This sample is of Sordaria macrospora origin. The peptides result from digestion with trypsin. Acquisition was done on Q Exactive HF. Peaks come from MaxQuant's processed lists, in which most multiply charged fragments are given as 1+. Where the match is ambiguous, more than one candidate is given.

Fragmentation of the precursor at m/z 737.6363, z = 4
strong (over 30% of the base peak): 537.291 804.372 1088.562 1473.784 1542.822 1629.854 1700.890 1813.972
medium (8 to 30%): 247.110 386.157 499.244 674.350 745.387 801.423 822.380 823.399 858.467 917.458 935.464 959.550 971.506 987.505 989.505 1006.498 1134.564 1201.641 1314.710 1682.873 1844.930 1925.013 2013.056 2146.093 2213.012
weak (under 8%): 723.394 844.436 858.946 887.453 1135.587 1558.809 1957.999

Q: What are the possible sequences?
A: VM[Oxidation]LGFGNSLAQIASPMLLTELAHPQHR
Conf.: very strong, 99%

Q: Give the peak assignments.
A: 537.291 y4 | 674.350 y5 | 745.387 y6 | 858.467 y7 | 987.505 y8 | 1088.562 y9 | 1201.641 y10 | 1314.710 y11 | 723.394 y12++ | 1542.822 y13 | 1629.854 y14 | 1700.890 y15 | 1813.972 y16 | 971.506 y17++ | 2013.056 y18 | 844.436 y23+++ | 247.110 b2 | 822.380 b8 | 935.464 b9 | 1006.498 b10 | 1134.564 b11 | 1682.873 y15-H2O | 1925.013 y17-NH3 | 804.372 b8-H2O | 917.458 b9-H2O

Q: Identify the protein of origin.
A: Major facilitator superfamily (MFS) profile domain-containing protein (SMACR_08038, A0A8S8ZRH2), residues 140 to 166.